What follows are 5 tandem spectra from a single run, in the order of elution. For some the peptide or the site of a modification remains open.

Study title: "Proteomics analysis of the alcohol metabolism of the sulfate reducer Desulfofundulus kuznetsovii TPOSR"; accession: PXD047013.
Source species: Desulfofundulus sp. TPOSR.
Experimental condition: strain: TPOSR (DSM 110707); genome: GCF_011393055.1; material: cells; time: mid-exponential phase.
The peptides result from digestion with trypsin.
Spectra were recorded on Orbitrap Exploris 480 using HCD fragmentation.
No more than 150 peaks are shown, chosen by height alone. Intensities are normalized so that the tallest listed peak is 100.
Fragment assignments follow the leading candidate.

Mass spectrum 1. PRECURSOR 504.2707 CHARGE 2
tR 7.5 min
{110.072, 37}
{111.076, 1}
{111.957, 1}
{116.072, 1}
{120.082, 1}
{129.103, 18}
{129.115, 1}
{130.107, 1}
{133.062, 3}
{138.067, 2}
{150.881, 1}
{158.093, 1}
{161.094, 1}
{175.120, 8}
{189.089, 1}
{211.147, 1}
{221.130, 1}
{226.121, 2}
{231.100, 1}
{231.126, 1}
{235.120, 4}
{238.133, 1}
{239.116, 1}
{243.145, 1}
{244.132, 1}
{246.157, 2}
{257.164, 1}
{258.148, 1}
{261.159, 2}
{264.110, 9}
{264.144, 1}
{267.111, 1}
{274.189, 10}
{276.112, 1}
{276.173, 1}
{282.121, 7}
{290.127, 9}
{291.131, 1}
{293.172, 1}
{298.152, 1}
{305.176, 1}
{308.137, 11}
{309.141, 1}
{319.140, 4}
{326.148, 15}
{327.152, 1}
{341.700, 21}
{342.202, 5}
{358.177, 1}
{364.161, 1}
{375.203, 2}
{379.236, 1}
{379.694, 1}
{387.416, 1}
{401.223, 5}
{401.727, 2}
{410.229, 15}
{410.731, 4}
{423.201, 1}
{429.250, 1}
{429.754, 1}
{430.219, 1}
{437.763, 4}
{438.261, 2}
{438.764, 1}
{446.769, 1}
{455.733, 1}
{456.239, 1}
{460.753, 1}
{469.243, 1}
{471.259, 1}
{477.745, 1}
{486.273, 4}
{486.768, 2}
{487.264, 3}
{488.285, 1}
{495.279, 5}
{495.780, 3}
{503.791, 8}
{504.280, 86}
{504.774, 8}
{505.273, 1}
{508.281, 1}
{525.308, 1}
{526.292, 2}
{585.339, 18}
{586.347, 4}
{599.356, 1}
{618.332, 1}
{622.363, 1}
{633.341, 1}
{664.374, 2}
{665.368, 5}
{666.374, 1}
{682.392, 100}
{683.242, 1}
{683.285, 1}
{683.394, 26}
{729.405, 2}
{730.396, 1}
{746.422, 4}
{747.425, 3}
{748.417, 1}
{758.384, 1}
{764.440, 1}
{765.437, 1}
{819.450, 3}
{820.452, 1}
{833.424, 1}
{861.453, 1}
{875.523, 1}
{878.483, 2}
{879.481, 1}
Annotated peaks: no ion series assigned
Best candidate: none found

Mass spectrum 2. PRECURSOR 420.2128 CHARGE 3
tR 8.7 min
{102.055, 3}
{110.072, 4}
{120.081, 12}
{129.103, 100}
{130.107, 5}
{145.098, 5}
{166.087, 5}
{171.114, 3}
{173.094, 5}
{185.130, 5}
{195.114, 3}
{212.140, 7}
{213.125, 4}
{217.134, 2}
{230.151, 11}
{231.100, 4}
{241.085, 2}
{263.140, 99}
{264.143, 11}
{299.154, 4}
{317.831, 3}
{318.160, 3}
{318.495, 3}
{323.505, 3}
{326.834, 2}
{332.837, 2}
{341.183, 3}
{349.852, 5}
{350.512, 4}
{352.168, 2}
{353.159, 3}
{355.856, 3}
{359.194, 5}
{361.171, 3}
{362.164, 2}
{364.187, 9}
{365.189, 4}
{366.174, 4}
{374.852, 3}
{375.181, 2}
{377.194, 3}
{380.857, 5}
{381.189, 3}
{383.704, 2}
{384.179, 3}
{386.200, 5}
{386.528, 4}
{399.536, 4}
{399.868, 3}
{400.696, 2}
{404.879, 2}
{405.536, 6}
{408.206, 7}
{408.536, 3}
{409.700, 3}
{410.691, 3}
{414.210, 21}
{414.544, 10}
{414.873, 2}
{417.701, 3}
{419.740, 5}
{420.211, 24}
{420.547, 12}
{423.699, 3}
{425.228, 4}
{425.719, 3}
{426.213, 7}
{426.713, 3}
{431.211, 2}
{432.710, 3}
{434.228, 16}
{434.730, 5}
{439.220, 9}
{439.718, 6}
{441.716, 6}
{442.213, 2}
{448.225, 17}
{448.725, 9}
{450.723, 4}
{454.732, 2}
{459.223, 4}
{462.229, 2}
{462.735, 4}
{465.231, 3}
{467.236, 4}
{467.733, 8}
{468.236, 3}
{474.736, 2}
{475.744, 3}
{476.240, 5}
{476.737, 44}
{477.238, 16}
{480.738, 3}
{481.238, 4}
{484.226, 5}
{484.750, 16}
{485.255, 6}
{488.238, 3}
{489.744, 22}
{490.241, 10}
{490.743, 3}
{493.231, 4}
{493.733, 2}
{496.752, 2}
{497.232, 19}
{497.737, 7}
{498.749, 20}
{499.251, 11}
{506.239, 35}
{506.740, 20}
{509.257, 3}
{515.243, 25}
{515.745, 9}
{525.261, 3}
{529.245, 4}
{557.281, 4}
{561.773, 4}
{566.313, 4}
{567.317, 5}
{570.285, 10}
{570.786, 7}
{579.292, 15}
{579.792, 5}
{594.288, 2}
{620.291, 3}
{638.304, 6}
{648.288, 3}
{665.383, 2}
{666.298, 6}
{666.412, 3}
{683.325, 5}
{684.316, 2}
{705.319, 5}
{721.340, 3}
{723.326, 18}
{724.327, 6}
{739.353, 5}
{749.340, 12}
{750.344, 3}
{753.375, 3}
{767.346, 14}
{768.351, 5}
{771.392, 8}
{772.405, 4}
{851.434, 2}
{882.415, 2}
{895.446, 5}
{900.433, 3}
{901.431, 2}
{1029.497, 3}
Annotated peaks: no ion series assigned
Best candidate: unknown

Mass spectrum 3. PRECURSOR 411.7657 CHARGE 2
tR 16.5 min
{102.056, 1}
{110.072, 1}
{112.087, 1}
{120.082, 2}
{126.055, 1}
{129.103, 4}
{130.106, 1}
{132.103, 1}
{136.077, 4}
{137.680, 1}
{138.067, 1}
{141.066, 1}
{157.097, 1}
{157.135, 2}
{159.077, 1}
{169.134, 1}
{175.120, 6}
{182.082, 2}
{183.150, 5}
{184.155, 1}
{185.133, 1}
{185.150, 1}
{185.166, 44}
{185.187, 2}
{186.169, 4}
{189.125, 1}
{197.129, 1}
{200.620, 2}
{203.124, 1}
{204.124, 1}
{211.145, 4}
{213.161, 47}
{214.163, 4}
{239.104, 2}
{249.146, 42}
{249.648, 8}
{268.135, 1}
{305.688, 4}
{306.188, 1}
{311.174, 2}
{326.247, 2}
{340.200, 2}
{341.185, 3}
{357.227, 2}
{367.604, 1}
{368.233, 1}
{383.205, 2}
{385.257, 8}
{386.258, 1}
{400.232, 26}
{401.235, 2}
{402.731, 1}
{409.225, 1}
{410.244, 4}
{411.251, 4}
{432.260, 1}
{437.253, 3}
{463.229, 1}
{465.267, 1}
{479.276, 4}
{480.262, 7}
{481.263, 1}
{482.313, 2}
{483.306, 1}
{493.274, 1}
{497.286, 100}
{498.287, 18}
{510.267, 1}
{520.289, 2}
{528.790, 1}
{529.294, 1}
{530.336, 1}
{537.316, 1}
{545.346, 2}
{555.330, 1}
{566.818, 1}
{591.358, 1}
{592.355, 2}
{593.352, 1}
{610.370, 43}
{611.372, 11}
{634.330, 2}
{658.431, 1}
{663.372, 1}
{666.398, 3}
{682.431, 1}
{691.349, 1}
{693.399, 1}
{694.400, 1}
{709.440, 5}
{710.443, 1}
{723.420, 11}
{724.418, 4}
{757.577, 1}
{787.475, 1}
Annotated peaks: 112.087 [immonium R-NH3], 175.120 [y1], 183.150 [int. IP-CO], 184.155 [int. IP-CO isotope], 185.166 [a2], 186.169 [a2 isotope], 200.620 [y4^2], 211.145 [int. IP], 213.161 [b2], 214.163 [b2 isotope], 249.146 [y5^2], 249.648 [y5^2 isotope], 305.688 [y6^2], 306.188 [y6^2 isotope], 326.247 [b3], 383.205 [y4-NH3], 400.232 [y4], 401.235 [y4 isotope], 480.262 [y5-NH3], 481.263 [y5-NH3 isotope], 497.286 [y5], 498.287 [y5 isotope], 610.370 [y6], 611.372 [y6 isotope]
Best candidate: VLIPPGAR, probability 0.75; or anything else, probability 0.25

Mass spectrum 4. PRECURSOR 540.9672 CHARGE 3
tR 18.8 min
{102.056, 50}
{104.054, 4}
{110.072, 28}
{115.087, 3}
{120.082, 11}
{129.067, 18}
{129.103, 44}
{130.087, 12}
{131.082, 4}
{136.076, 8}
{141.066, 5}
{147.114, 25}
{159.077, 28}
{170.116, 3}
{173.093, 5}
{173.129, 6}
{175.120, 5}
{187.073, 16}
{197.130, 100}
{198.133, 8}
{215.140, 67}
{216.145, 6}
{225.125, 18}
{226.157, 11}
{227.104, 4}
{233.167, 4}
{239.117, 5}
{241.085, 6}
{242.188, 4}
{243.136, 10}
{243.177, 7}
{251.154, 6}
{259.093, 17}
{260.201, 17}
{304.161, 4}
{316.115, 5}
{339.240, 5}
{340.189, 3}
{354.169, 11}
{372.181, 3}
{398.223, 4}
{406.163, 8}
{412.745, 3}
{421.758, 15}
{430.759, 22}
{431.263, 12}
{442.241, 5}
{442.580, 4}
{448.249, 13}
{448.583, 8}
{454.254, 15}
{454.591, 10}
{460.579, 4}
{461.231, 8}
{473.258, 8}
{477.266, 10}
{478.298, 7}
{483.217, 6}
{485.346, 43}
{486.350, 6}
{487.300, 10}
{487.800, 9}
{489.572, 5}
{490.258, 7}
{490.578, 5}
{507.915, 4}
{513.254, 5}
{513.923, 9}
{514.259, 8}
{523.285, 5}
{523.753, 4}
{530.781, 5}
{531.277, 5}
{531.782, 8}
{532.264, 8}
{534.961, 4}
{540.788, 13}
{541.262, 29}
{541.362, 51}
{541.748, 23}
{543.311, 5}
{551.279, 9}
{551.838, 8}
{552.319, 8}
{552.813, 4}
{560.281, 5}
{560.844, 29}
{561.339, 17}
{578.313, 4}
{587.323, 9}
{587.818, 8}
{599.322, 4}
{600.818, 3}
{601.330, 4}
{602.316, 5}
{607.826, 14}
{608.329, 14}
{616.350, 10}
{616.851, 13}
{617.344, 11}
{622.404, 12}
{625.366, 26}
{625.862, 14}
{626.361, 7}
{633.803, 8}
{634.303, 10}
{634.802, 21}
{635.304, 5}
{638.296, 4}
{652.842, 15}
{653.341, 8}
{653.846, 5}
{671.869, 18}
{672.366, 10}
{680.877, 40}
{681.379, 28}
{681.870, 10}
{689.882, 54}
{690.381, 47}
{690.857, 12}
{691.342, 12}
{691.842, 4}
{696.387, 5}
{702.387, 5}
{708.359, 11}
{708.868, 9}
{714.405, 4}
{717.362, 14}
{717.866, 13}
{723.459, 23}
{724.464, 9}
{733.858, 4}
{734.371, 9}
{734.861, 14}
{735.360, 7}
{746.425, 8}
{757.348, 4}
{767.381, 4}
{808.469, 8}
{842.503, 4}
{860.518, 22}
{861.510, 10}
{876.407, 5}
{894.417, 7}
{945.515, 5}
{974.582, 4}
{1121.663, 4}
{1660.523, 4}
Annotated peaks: 102.056 [a1], 110.072 [immonium H], 120.082 [immonium F], 129.103 [y1-H2O], 130.087 [y1-NH3], 147.114 [y1], 215.140 [a2], 216.145 [a2 isotope], 225.125 [b2-H2O], 226.157 [int. PK], 239.117 [int. HT], 241.085 [int. EE-H2O], 242.188 [y2-H2O], 243.136 [b2], 243.177 [y4^2], 251.154 [int. LH], 259.093 [int. EE], 260.201 [y2], 339.240 [int. PKI], 354.169 [b3-H2O], 372.181 [b3], 398.223 [int. FLH], 406.163 [int. EEF], 421.758 [y7-H2O^2], 430.759 [y7^2], 431.263 [y7^2 isotope], 478.298 [y8-H2O^2], 483.217 [b4-H2O], 485.346 [y4], 486.350 [y4 isotope], 487.300 [y8^2], 487.800 [y8^2 isotope], 534.961 [prec-H2O^3], 551.838 [y9-H2O^2], 552.319 [y9-NH3^2], 560.844 [y9^2], 616.350 [y10-H2O^2], 616.851 [y10-NH3^2], 622.404 [y5], 625.366 [y10^2], 680.877 [y11-H2O^2], 681.379 [y11-H2O^2 isotope], 689.882 [y11^2], 690.381 [y11^2 isotope], 723.459 [y6], 724.464 [y6 isotope], 746.425 [y12^2], 842.503 [y7-H2O], 860.518 [y7]
Best candidate: EIEEFLHTHPKIK, probability 0.99

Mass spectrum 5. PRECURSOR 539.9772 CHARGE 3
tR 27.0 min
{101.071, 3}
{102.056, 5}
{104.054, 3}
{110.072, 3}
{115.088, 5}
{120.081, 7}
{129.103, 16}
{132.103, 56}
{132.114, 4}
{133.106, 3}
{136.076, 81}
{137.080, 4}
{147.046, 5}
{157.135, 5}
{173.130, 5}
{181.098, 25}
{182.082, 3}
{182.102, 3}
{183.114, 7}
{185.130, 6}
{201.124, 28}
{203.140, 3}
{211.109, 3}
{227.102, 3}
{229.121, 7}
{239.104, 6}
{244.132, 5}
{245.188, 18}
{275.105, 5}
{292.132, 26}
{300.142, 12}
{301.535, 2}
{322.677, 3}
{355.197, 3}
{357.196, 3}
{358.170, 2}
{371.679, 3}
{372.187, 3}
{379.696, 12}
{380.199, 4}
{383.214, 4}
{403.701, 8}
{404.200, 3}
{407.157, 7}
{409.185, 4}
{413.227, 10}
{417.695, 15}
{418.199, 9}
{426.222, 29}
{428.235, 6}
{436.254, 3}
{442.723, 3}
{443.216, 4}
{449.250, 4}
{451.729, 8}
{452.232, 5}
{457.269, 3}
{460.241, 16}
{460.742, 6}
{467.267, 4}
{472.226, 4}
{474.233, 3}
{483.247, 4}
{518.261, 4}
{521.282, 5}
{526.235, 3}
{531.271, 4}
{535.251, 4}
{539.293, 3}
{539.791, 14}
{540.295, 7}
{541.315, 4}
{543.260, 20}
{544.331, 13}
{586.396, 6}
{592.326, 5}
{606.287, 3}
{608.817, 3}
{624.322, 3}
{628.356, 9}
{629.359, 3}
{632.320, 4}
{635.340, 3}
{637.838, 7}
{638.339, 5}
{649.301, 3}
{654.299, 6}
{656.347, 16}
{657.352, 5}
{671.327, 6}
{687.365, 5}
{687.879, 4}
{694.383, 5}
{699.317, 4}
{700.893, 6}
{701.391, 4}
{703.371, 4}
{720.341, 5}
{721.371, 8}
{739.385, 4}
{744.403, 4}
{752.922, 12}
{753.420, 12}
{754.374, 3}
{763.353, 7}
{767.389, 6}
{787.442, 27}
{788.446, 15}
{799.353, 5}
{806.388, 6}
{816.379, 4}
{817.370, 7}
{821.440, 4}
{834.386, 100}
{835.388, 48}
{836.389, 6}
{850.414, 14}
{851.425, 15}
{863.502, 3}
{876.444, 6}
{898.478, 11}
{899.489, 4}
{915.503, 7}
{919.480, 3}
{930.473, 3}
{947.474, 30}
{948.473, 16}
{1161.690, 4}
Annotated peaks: no ion series assigned
Best candidate: not identified